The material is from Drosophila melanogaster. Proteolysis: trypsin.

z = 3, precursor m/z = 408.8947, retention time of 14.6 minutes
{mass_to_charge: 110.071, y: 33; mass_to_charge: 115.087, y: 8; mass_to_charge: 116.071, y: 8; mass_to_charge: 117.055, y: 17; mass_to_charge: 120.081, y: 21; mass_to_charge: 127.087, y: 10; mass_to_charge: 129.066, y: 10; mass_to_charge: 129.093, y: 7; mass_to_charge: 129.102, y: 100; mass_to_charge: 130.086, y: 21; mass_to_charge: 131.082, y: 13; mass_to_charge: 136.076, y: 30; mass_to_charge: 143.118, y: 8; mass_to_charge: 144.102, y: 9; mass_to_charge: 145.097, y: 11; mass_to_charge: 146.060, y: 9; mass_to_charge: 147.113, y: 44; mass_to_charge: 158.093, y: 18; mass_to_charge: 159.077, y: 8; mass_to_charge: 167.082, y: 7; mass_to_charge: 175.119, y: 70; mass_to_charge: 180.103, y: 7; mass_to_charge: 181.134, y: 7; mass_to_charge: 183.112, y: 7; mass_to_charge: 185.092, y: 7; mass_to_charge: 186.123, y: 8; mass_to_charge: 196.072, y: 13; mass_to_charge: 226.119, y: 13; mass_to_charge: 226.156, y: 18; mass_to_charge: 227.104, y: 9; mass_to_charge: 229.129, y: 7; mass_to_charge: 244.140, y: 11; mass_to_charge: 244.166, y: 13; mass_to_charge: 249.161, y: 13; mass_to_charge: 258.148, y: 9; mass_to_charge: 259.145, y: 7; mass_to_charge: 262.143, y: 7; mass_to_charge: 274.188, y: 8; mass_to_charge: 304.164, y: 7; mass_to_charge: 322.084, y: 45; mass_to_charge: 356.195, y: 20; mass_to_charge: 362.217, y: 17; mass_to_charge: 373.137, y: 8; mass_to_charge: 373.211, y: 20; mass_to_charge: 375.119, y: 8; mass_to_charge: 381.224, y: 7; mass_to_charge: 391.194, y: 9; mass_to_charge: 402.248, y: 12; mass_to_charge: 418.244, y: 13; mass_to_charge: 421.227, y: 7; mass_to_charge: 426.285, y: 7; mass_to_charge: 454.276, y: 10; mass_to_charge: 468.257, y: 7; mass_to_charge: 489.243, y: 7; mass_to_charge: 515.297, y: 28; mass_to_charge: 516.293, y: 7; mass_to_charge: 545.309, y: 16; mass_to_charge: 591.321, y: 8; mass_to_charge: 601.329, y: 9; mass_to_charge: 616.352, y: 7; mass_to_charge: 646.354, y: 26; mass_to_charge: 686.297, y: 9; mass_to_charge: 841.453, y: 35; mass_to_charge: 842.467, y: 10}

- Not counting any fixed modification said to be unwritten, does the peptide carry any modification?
  No, nothing to report.

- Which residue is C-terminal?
  Arginine, written R.

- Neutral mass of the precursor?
  It comes to 1223.662 Da, via (m/z − 1.00728) × 3.

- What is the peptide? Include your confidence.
  - ASPKPQTPTAAR, 99%

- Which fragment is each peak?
  175.12 y1
841.45 y8
515.30 y5
158.09 y1-NH3
131.08 a2
418.24 y4
258.15 y5++
159.08 b2
591.32 b6-H2O
229.13 y2-NH3
421.23 y8++
616.35 y6

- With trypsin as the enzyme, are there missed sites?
  None.

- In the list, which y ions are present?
  y1, y4, y5, y6 and y8.

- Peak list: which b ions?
  b2.